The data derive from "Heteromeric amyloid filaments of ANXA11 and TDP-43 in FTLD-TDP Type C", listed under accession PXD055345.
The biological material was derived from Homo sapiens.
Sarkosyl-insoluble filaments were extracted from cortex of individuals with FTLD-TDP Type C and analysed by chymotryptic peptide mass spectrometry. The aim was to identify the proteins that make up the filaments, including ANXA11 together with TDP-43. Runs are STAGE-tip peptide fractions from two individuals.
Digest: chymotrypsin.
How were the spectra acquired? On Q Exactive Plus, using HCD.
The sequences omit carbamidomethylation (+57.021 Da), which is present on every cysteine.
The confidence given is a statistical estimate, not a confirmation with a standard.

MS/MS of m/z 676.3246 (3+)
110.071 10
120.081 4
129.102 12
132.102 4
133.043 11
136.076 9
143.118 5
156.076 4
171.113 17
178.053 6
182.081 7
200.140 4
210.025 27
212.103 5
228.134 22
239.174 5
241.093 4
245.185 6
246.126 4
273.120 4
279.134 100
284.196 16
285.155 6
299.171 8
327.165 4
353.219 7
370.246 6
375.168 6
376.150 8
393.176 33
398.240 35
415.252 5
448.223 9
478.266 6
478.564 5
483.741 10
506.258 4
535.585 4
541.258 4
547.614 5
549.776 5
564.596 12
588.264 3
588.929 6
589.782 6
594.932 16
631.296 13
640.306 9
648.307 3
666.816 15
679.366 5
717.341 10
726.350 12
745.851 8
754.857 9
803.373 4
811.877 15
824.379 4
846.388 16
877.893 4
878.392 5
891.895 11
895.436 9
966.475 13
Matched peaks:
m/z 132.102: y1
m/z 245.185: y2
m/z 679.366: b6
m/z 895.436: b8
m/z 448.223: b8^2
m/z 966.475: b9
m/z 483.741: b9^2
m/z 589.782: b11^2
m/z 640.306: b12^2
m/z 726.350: b14^2
m/z 754.857: b15^2
m/z 811.877: b16^2
m/z 891.895: b17^2
m/z 631.296: b12-18^2
m/z 666.816: b13-18^2
m/z 717.341: b14-18^2
m/z 745.851: b15-18^2
m/z 803.373: b16-17^2
m/z 273.120: internal TGN
m/z 110.071: Imm-H
m/z 133.043: Imm-C(cam)
Best candidate: IQRGSHTDAPDTATGNCLL
Est. probability: 99%
Other possibilities: none
PTMs: only the fixed ones
Elemental formula: C82H135N27O31S
Theoretical neutral mass: 2025.9538 Da
Mass error: -0.9 ppm
Matched intensity: 29%
From protein: Rabankyrin-5 (ANKFY1, Q9P2R3)
Location: 444-462
Taxon: Homo sapiens
Neutral mass: 2025.952 Da
Residues the ladder does not order: I1-H6, T7-D8, P10-D11, A13-T14